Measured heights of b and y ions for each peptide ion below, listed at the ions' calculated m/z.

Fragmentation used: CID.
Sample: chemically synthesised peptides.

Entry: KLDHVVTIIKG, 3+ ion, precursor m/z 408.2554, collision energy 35
[1019.625,1] (b(9))
[906.541,5] (b(8))
[866.546,1] (y(8))
[793.457,1] (b(7))
[729.487,3] (y(7))
[692.409,2] (b(6))
[630.419,49] (y(6))
[593.341,20] (b(5))
[574.364,1] (b(10) 2+)
[547.832,40] (y(10) 2+)
[531.350,100] (y(5))
[510.316,21] (b(9) 2+)
[494.272,47] (b(4))
[491.290,9] (y(9) 2+)
[453.774,13] (b(8) 2+)
[433.777,5] (y(8) 2+)
[430.302,15] (y(4))
[397.232,70] (b(7) 2+)
[365.247,4] (y(7) 2+)
[357.213,2] (b(3))
[346.708,64] (b(6) 2+)
[317.218,12] (y(3))
[315.713,11] (y(6) 2+)
[297.174,29] (b(5) 2+)
[266.179,4] (y(5) 2+)
[247.640,4] (b(4) 2+)
[242.186,7] (b(2))
[204.134,9] (y(2))
[179.110,1] (b(3) 2+)

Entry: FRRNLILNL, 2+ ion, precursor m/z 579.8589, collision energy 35
[1027.616,5] (b(8))
[1011.642,31] (y(8))
[913.573,20] (b(7))
[855.541,25] (y(7))
[800.489,8] (b(6))
[699.440,6] (y(6))
[687.405,8] (b(5))
[585.397,2] (y(5))
[574.321,3] (b(4))
[506.325,82] (y(8) 2+)
[472.313,9] (y(4))
[460.278,23] (b(3))
[457.290,100] (b(7) 2+)
[428.274,3] (y(7) 2+)
[400.748,39] (b(6) 2+)
[359.229,9] (y(3))
[344.206,26] (b(5) 2+)
[304.177,11] (b(2))
[287.664,33] (b(4) 2+)
[246.145,25] (y(2))

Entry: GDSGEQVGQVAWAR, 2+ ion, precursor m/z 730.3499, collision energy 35
[1287.644,1] (y(12))
[1285.581,7] (b(13))
[1214.544,20] (b(12))
[1200.612,1] (y(11))
[1143.591,2] (y(10))
[1028.464,27] (b(11))
[1014.548,18] (y(9))
[957.427,28] (b(10))
[886.489,28] (y(8))
[858.359,12] (b(9))
[787.421,100] (y(7))
[701.839,7] (y(13) 2+)
[673.279,39] (b(7))
[644.326,7] (y(12) 2+)
[602.341,27] (y(5))
[600.810,3] (y(11) 2+)
[574.210,8] (b(6))
[572.299,2] (y(10) 2+)
[503.272,56] (y(4))
[446.152,5] (b(5))
[443.748,1] (y(8) 2+)
[432.235,47] (y(3))
[394.214,1] (y(7) 2+)
[317.109,1] (b(4))
[260.088,1] (b(3))
[246.156,11] (y(2))

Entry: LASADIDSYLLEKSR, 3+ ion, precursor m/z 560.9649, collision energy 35
[1291.642,1] (b(12))
[1110.579,1] (y(9))
[1049.515,1] (b(10))
[995.552,1] (y(8))
[936.431,1] (b(9))
[908.520,1] (y(7))
[784.402,12] (y(14) 2+)
[773.368,1] (b(8))
[753.888,1] (b(14) 2+)
[748.883,100] (y(13) 2+)
[745.457,1] (y(6))
[710.372,1] (b(13) 2+)
[705.367,7] (y(12) 2+)
[686.336,1] (b(7))
[669.849,9] (y(11) 2+)
[632.373,1] (y(5))
[612.335,3] (y(10) 2+)
[571.309,1] (b(6))
[555.793,2] (y(9) 2+)
[519.289,1] (y(4))
[498.280,2] (y(8) 2+)
[458.225,1] (b(5))
[454.764,1] (y(7) 2+)
[390.246,1] (y(3))
[373.232,1] (y(6) 2+)
[343.198,1] (b(4))
[316.690,1] (y(5) 2+)
[272.160,1] (b(3))
[262.151,1] (y(2))
[260.148,1] (y(4) 2+)
[195.627,1] (y(3) 2+)
[185.128,3] (b(2))
[175.119,1] (y(1))

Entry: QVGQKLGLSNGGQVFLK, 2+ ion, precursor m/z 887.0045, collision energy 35
[1644.943,1] (y(16))
[1545.875,5] (y(15))
[1513.812,4] (b(15))
[1366.744,19] (b(14))
[1360.795,23] (y(13))
[1267.675,7] (b(13))
[1232.700,66] (y(12))
[1139.617,5] (b(12))
[1119.616,100] (y(11))
[1082.595,1] (b(11))
[1062.594,15] (y(10))
[1025.574,11] (b(10))
[949.510,59] (y(9))
[911.531,4] (b(9))
[862.478,10] (y(8))
[824.499,24] (b(8))
[822.975,14] (y(16) 2+)
[813.952,14] (b(16) 2+)
[773.441,38] (y(15) 2+)
[757.410,5] (b(15) 2+)
[748.435,32] (y(7))
[711.415,11] (b(7))
[691.414,19] (y(6))
[683.875,9] (b(14) 2+)
[680.901,23] (y(13) 2+)
[654.393,9] (b(6))
[634.392,4] (y(5))
[634.341,4] (b(13) 2+)
[570.312,9] (b(12) 2+)
[560.311,5] (y(11) 2+)
[541.801,10] (b(11) 2+)
[541.309,10] (b(5))
[531.801,2] (y(10) 2+)
[513.291,2] (b(10) 2+)
[506.334,22] (y(4))
[475.259,5] (y(9) 2+)
[456.269,2] (b(9) 2+)
[413.214,9] (b(4))
[407.265,29] (y(3))
[285.156,3] (b(3))
[260.197,5] (y(2))

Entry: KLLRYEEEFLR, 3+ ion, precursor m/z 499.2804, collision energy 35
[1208.631,1] (b(9))
[1061.563,1] (b(8))
[985.463,1] (y(7))
[932.520,1] (b(7))
[822.399,1] (y(6))
[803.477,1] (b(6))
[693.357,3] (y(5))
[684.370,100] (y(10) 2+)
[674.435,1] (b(5))
[661.361,1] (b(10) 2+)
[627.828,30] (y(9) 2+)
[604.819,1] (b(9) 2+)
[571.285,3] (y(8) 2+)
[564.314,4] (y(4))
[531.285,1] (b(8) 2+)
[511.371,1] (b(4))
[493.235,2] (y(7) 2+)
[466.764,1] (b(7) 2+)
[435.271,4] (y(3))
[402.242,1] (b(6) 2+)
[355.270,1] (b(3))
[347.182,1] (y(5) 2+)
[337.721,1] (b(5) 2+)
[288.203,1] (y(2))
[282.661,1] (y(4) 2+)
[256.189,1] (b(4) 2+)
[242.186,1] (b(2))
[218.139,1] (y(3) 2+)
[175.119,2] (y(1))

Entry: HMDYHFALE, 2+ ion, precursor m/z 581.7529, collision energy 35
[1025.440,5] (y(8))
[1015.445,2] (b(8))
[902.361,16] (b(7))
[894.399,7] (y(7))
[831.324,10] (b(6))
[779.372,5] (y(6))
[684.256,12] (b(5))
[616.309,1] (y(5))
[547.197,2] (b(4))
[513.224,1] (y(8) 2+)
[508.226,83] (b(8) 2+)
[479.250,4] (y(4))
[451.684,100] (b(7) 2+)
[416.166,22] (b(6) 2+)
[384.134,5] (b(3))
[342.632,5] (b(5) 2+)
[332.182,3] (y(3))
[269.107,4] (b(2))
[261.145,8] (y(2))

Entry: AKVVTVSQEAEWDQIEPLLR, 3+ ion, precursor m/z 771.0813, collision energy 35
[1813.897,1] (b(16))
[1713.844,1] (y(14))
[1684.854,1] (b(15))
[1626.812,1] (y(13))
[1571.770,1] (b(14))
[1498.754,1] (y(12))
[1443.711,5] (b(13))
[1369.711,1] (y(11))
[1328.684,5] (b(12))
[1298.674,2] (y(10))
[1169.631,7] (y(9))
[1142.605,19] (b(11))
[1120.600,1] (y(19) 2+)
[1056.552,1] (y(18) 2+)
[1013.563,7] (b(10))
[1012.520,5] (b(18) 2+)
[1007.018,4] (y(17) 2+)
[983.552,22] (y(8))
[957.484,8] (y(16) 2+)
[955.978,2] (b(17) 2+)
[942.525,7] (b(9))
[907.452,46] (b(16) 2+)
[868.525,19] (y(7))
[857.426,22] (y(14) 2+)
[842.931,28] (b(15) 2+)
[813.483,5] (b(8))
[786.389,9] (b(14) 2+)
[749.880,4] (y(12) 2+)
[740.466,41] (y(6))
[722.359,20] (b(13) 2+)
[685.424,8] (b(7))
[685.359,8] (y(11) 2+)
[664.846,5] (b(12) 2+)
[649.841,1] (y(10) 2+)
[627.382,100] (y(5))
[598.392,23] (b(6))
[585.319,15] (y(9) 2+)
[571.806,2] (b(11) 2+)
[507.285,1] (b(10) 2+)
[499.324,30] (b(5))
[498.340,87] (y(4))
[492.280,4] (y(8) 2+)
[434.766,5] (y(7) 2+)
[407.245,1] (b(8) 2+)
[401.287,2] (y(3))
[398.276,8] (b(4))
[370.737,1] (y(6) 2+)
[343.216,1] (b(7) 2+)
[314.195,1] (y(5) 2+)
[299.208,1] (b(3))
[288.203,2] (y(2))
[250.166,1] (b(5) 2+)
[249.674,1] (y(4) 2+)

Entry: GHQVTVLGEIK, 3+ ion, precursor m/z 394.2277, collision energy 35
[921.479,1] (b(9))
[759.461,1] (y(7))
[735.415,1] (b(7))
[658.413,12] (y(6))
[622.331,26] (b(6))
[562.327,5] (y(10) 2+)
[559.345,44] (y(5))
[523.262,9] (b(5))
[517.785,1] (b(10) 2+)
[493.798,1] (y(9) 2+)
[461.243,2] (b(9) 2+)
[446.261,96] (y(4))
[429.768,1] (y(8) 2+)
[422.215,3] (b(4))
[389.239,1] (y(3))
[380.234,5] (y(7) 2+)
[368.211,100] (b(7) 2+)
[329.710,15] (y(6) 2+)
[323.146,4] (b(3))
[311.669,18] (b(6) 2+)
[280.176,55] (y(5) 2+)
[262.135,16] (b(5) 2+)
[260.197,4] (y(2))
[211.611,1] (b(4) 2+)
[195.123,1] (y(3) 2+)
[195.088,1] (b(2))
[147.113,1] (y(1))

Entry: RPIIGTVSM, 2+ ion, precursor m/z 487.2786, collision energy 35
[824.499,30] (b(8))
[817.449,1] (y(8))
[737.467,100] (b(7))
[720.396,3] (y(7))
[638.398,12] (b(6))
[607.312,7] (y(6))
[537.351,2] (b(5))
[494.228,2] (y(5))
[480.329,13] (b(4))
[437.206,4] (y(4))
[412.753,48] (b(8) 2+)
[369.237,7] (b(7) 2+)
[367.245,10] (b(3))
[336.159,5] (y(3))
[319.703,2] (b(6) 2+)
[269.179,1] (b(5) 2+)
[254.161,4] (b(2))
[240.668,1] (b(4) 2+)
[237.090,56] (y(2))
[150.058,12] (y(1))

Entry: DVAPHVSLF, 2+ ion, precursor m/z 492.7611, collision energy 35
[869.488,1] (y(8))
[819.436,35] (b(8))
[770.420,100] (y(7))
[706.352,5] (b(7))
[699.382,37] (y(6))
[619.320,3] (b(6))
[602.330,3] (y(5))
[520.251,1] (b(5))
[465.271,2] (y(4))
[435.248,2] (y(8) 2+)
[410.222,6] (b(8) 2+)
[385.713,22] (y(7) 2+)
[383.193,1] (b(4))
[366.202,1] (y(3))
[353.680,1] (b(7) 2+)
[350.195,1] (y(6) 2+)
[310.164,1] (b(6) 2+)
[286.140,13] (b(3))
[279.170,4] (y(2))
[215.103,40] (b(2))
[166.086,16] (y(1))

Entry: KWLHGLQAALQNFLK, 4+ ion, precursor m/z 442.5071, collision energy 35
[1118.647,1] (b(10))
[1005.563,1] (b(9))
[863.489,1] (b(7))
[833.488,1] (y(7))
[762.451,10] (y(6))
[754.412,6] (b(13) 2+)
[680.878,3] (b(12) 2+)
[670.378,1] (y(12) 2+)
[649.367,23] (y(5))
[623.856,2] (b(11) 2+)
[573.338,1] (y(10) 2+)
[565.325,1] (b(4))
[559.827,10] (b(10) 2+)
[540.972,11] (b(14) 3+)
[521.308,16] (y(4))
[516.795,1] (y(9) 2+)
[503.285,100] (b(9) 2+)
[503.277,100] (b(13) 3+)
[467.767,37] (b(8) 2+)
[454.254,3] (b(12) 3+)
[447.254,1] (y(12) 3+)
[432.248,3] (b(7) 2+)
[428.266,2] (b(3))
[417.248,2] (y(7) 2+)
[416.240,12] (b(11) 3+)
[407.265,4] (y(3))
[381.729,13] (y(6) 2+)
[373.554,13] (b(10) 3+)
[368.219,1] (b(6) 2+)
[335.859,15] (b(9) 3+)
[325.187,6] (y(5) 2+)
[315.182,1] (b(2))
[312.180,3] (b(8) 3+)
[288.501,1] (b(7) 3+)
[283.166,1] (b(4) 2+)
[261.158,1] (y(4) 2+)
[260.197,2] (y(2))
[208.120,1] (b(5) 3+)
[204.136,1] (y(3) 2+)
[189.113,1] (b(4) 3+)
[158.094,1] (b(2) 2+)
[147.113,2] (y(1))